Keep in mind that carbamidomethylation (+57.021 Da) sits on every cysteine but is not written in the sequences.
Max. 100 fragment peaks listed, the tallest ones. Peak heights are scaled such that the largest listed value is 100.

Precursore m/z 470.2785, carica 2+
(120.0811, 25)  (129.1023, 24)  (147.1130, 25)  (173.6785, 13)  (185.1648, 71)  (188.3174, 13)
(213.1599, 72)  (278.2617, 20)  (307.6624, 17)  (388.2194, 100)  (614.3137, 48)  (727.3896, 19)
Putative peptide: VLLPEPGSK (high)
Modified residues: none
Precursor mass error: -1.3 ppm
Matched intensity: 80%
Order taken from the database: V1-L2, P4-E5, P6-S8
Fragment annotation:
mz,ion
388.2194,y4
213.1599,b2
185.1648,a2
614.3137,y6
147.1130,y1
129.1023,y1-H2O
307.6624,y6²⁺

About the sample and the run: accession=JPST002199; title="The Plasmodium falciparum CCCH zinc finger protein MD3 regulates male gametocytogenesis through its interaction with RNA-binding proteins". The sample: organism: Plasmodium falciparum. Peptides were generated by digestion with trypsin. Note that fragmentation was by HCD.